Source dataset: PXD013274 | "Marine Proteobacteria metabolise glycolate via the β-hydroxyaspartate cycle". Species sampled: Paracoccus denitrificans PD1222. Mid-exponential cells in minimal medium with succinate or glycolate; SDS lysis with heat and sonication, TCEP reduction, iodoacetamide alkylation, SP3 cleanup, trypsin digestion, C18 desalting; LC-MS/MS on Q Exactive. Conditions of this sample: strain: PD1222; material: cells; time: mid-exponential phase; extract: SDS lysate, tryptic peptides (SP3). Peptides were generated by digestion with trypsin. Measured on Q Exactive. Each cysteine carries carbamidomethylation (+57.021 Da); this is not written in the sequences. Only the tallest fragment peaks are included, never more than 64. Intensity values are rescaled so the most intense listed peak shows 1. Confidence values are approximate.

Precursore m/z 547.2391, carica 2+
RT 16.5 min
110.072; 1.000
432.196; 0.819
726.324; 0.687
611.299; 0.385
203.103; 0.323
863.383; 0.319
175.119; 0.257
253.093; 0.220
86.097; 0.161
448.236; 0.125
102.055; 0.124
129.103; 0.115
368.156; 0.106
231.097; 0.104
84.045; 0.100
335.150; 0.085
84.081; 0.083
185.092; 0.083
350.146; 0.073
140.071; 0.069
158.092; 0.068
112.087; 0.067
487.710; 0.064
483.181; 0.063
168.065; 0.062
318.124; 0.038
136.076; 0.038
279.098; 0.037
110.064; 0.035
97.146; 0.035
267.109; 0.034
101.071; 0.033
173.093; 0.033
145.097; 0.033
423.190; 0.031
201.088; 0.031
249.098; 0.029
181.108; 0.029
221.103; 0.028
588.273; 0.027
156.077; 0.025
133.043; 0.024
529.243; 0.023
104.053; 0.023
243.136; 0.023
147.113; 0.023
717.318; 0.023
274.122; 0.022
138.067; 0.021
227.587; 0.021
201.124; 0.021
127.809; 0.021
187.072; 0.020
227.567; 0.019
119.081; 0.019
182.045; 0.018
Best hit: TEHDYLCR
Reliability: firm
Taxon: Paracoccus denitrificans | Measured neutral mass: 1092.464 Da
Identified fragments:
ion	m/z
y1	175.119
y2	335.150
y3	448.236
y4	611.299
y5	726.324
y6	863.383
y6^2+	432.196
b2	231.097
b3	368.156
b4	483.181
y1-NH3	158.092
y2-NH3	318.124
y6-H2O^2+	423.190
y7-H2O^2+	487.710
b3-H2O	350.146
a2	203.103
internal EH-H2O	249.098
internal HD	253.093
internal EH	267.109
internal LC	274.122
internal DY	279.098
internal HDYL	529.243
imm. E-H2O	84.045
imm. L/I	86.097
imm. E	102.055
imm. H	110.072
imm. R-NH3	112.087
imm. C(cam)	133.043
imm. Y	136.076